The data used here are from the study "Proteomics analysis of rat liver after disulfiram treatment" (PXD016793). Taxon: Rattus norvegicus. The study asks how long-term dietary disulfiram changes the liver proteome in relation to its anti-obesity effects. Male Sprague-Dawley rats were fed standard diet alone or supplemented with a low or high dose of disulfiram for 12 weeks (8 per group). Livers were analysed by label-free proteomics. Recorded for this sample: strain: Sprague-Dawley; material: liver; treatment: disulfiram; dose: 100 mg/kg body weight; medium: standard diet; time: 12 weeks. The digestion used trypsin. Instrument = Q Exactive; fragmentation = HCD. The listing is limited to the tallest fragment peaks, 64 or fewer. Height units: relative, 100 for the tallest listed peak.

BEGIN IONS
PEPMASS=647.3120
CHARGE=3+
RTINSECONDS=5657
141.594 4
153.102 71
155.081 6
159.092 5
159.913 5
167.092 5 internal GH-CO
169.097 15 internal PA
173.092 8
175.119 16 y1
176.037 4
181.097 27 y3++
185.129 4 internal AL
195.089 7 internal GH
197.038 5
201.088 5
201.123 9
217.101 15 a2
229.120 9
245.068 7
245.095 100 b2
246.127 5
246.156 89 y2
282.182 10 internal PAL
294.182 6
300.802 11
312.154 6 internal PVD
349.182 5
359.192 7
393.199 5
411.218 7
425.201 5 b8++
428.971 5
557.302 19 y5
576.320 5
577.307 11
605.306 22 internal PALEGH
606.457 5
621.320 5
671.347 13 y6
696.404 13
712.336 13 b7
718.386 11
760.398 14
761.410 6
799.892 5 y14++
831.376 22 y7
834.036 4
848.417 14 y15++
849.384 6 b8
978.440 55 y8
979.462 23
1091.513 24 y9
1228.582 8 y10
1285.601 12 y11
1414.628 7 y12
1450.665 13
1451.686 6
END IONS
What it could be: {"PM(+15.99)PALEGHIFC(+57.02)NPVDAR": "strong", "P(+15.99)MPALEGHIFC(+57.02)NPVDAR": "very weak"}
The doubt is over which residue is modified.
Precursor error: +3.2 ppm
Backbone bonds with an ion: 13 of 16
Species: Rattus norvegicus
Observed mass: 1938.914 Da
Order not fixed by the main ion series: P1-M2, A4-L5, P13-V14